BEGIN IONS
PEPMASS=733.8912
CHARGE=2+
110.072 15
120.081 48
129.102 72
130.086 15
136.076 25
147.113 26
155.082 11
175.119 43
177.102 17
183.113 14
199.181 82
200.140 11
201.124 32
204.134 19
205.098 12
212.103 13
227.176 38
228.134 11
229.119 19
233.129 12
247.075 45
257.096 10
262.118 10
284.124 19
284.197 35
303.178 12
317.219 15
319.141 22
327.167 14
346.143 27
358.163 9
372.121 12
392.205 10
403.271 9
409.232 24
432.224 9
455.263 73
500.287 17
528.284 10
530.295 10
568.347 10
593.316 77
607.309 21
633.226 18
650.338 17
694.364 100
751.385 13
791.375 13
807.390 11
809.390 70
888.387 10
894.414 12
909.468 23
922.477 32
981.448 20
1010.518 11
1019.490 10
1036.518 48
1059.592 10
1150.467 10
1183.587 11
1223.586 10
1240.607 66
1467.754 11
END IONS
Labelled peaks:
110.072	imm. H
120.081	imm. F
175.119	y(1)
177.102	GF-28 internal
199.181	a(2)
200.140	NL-28 internal
201.124	LD-28 internal
205.098	GF internal
227.176	b(2)
228.134	NL internal
229.119	LD internal
262.118	FN internal
284.197	b(3)
319.141	GFN internal
392.205	y(3)-17
409.232	y(3)
432.224	LGFN internal
528.284	b(5)-17
593.316	y(5)
694.364	y(6)
791.375	y(7)-18
809.390	y(7)
922.477	y(8)
1019.490	y(9)-17
1036.518	y(9)
1183.587	y(10)
1223.586	y(11)-17
1240.607	y(11)
Putative IDs:
- LLGFNLDTPSPHR, probability 0.99
Chemical formula: C66H103N19O19; Theoretical neutral mass: 1465.7678 Da; Precursor error: +0.1 ppm; Matched intensity: 57%; Backbone bonds with an ion: 9 of 12; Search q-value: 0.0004; Measured neutral mass: 1465.768 Da

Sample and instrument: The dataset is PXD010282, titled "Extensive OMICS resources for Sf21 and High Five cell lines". Species listed for the study: Spodoptera frugiperda and Trichoplusia ni. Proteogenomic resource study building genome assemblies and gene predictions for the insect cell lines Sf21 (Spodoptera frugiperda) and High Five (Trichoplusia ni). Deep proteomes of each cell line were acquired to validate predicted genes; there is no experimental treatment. The sample: strain: Sf21; material: cells; extract: tryptic peptides, high pH reversed-phase prefractionated; method: MaxQuant Andromeda peak list, HCD FTMS. The sample was digested using trypsin. Fragment m/z values are singly charged equivalents where a charge could be assigned, and as recorded otherwise.